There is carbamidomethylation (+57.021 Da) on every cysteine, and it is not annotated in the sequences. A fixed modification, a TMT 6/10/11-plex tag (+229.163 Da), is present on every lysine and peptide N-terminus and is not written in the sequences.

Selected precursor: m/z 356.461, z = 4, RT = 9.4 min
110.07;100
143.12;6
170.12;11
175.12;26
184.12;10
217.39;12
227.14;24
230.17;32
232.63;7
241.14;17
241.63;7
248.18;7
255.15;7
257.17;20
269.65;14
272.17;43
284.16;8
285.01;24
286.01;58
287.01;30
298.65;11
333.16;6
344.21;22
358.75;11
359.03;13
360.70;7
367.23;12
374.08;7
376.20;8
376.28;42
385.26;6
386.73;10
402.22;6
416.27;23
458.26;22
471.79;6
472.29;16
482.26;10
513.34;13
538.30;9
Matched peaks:
- imm(H), 110.07
- cleaved tag, 230.17
- b2-NH3²⁺, 232.63
- b2²⁺, 241.14
- y2²⁺, 257.17
- b3²⁺, 269.65
- b1, 344.21
- b5-H2O²⁺, 360.70
- y1, 376.28
- y5²⁺, 386.73
- y7²⁺, 471.79
- y2, 513.34
- b3, 538.30
Candidates:
#1 NHGISTAHK - firm, 99%
Modifications: only the fixed ones | Matched intensity: 41% | Neutral mass: 1421.815 Da

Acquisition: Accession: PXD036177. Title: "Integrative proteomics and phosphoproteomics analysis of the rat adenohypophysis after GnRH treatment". Biological source: Rattus norvegicus. Experimental condition: material: adenohypophysis; multiplexed conditions: negative control and GnRH (gonadorelin) treated. Proteins were cut into peptides with trypsin. Recorded with HCD fragmentation (instrument: Q Exactive HF).